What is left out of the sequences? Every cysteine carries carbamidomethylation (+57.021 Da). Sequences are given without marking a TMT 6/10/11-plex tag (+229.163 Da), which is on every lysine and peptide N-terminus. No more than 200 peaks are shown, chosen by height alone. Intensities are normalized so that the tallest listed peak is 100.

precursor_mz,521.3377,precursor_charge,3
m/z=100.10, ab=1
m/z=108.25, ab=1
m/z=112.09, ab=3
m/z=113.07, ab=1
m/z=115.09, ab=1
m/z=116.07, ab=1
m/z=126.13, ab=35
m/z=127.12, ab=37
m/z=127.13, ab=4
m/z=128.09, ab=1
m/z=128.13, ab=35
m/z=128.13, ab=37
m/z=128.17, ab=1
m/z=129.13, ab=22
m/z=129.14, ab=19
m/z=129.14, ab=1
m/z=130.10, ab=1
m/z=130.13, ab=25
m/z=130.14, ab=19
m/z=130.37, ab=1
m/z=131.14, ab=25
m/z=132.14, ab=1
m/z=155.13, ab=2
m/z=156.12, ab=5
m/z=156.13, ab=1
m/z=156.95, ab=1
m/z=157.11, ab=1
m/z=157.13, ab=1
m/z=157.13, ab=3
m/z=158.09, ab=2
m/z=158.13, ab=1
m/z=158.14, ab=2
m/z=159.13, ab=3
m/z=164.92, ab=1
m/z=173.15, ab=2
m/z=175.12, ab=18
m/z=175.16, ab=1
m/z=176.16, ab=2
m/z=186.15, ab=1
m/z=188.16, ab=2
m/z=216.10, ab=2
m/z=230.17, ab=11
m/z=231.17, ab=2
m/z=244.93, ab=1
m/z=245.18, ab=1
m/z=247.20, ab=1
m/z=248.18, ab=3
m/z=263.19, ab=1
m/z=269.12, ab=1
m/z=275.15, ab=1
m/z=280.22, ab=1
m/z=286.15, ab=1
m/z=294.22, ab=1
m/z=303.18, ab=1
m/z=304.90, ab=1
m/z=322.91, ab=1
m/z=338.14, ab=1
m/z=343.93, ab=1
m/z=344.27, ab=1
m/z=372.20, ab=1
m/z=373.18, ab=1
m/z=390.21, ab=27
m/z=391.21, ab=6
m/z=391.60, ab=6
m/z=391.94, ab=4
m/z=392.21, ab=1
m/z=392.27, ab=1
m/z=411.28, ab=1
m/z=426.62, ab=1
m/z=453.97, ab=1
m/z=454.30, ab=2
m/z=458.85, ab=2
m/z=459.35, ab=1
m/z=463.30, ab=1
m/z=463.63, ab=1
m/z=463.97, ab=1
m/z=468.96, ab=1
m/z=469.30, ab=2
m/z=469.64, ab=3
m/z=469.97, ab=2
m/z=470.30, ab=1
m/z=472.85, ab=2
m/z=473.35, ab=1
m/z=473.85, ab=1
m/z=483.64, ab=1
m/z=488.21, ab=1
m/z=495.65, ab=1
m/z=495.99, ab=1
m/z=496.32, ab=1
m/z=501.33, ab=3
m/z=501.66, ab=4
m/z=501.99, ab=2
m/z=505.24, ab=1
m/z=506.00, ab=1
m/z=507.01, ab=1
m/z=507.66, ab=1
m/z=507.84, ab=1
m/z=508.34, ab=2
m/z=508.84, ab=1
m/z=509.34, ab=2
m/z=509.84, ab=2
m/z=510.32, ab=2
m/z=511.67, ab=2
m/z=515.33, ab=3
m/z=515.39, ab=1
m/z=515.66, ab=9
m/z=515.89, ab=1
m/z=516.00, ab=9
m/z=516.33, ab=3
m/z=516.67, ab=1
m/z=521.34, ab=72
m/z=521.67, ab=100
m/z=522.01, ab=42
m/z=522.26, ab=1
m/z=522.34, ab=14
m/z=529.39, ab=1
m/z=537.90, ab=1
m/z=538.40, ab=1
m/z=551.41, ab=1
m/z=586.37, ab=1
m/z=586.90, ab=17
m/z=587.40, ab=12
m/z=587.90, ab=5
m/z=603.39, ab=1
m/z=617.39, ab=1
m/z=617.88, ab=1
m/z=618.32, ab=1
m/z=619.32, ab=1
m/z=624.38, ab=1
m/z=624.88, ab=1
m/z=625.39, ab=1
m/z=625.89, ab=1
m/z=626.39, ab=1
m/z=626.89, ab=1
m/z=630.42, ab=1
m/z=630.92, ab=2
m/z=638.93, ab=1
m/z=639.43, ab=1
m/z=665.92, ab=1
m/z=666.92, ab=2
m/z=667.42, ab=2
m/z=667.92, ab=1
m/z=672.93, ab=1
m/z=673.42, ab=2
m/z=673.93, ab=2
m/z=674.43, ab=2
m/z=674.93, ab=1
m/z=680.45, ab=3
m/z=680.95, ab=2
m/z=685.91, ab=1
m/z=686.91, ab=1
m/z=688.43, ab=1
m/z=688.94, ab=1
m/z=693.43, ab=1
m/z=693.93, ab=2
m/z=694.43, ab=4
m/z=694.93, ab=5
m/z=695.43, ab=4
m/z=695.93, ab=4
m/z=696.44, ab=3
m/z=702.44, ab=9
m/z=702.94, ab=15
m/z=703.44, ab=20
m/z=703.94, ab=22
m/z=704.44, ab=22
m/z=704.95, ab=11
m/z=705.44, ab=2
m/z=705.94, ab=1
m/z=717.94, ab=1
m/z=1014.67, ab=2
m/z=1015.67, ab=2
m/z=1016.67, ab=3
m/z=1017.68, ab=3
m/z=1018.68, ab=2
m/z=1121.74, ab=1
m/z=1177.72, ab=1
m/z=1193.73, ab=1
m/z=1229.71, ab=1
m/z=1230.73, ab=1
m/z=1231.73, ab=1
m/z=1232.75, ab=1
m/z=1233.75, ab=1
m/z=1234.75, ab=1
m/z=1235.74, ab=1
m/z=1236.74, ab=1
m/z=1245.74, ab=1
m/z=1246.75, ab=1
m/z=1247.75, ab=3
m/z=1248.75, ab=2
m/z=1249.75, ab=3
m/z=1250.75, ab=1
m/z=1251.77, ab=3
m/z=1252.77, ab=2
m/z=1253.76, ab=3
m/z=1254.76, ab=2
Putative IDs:
1. KKIDSQR [confident, 98%]
PTMs: only the fixed ones
Elemental formula: C60[13C]12H127N16[15N]3O18
Calculated monoisotopic mass: 1560.9920 Da
Share of listed intensity explained: 68%
Bond coverage: 6 of 6
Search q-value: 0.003
Neutral mass: 1560.991 Da
Peak identities:
| m/z | ion |
|---|---|
| 112.09 | R-NH3 immonium |
| 126.13 | reporter ion |
| 127.12 | reporter ion |
| 127.13 | reporter ion |
| 128.13 | reporter ion |
| 128.13 | reporter ion |
| 129.13 | reporter ion |
| 129.14 | reporter ion |
| 129.14 | reporter ion |
| 130.13 | reporter ion |
| 130.14 | reporter ion |
| 131.14 | reporter ion |
| 132.14 | reporter ion 13C |
| 157.11 | y1-H2O |
| 158.09 | y1-NH3 |
| 175.12 | y1 |
| 230.17 | intact tag |
| 231.17 | intact tag 13C |
| 286.15 | y2-NH3 |
| 294.22 | b1²⁺ |
| 303.18 | y2 |
| 372.20 | y3-H2O |
| 373.18 | y3-NH3 |
| 390.21 | y3 |
| 391.21 | y3 13C |
| 392.21 | y3 13C2 |
| 472.85 | b2²⁺ |
| 473.35 | b2²⁺ 13C |
| 473.85 | b2²⁺ 13C2 |
| 488.21 | y4-NH3 |
| 505.24 | y4 |
| 515.33 | precursor-H2O³⁺ |
| 515.66 | precursor-NH3³⁺ |
| 516.00 | precursor-NH3³⁺ 13C |
| 516.33 | precursor-NH3³⁺ 13C2 |
| 516.67 | precursor-NH3³⁺ 13C3 |
| 521.34 | precursor³⁺ |
| 521.67 | precursor³⁺ 13C |
| 522.01 | precursor³⁺ 13C2 |
| 522.34 | precursor³⁺ 13C3 |
| 529.39 | b3²⁺ |
| 586.90 | b4²⁺ |
| 587.40 | b4²⁺ 13C |
| 587.90 | b4²⁺ 13C2 |
| 618.32 | y5 |
| 630.42 | b5²⁺ |

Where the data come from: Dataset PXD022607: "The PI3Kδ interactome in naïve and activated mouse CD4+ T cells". The analysed material came from Mus musculus. Conditions of this sample: material: CD4+ T cell blasts; extract: streptavidin affinity purification; mixed: p110δ-AviTag vs control pull-down, unstimulated vs TCR-stimulated. Protease: trypsin. Acquisition details: instrument Q Exactive Plus, fragmentation HCD.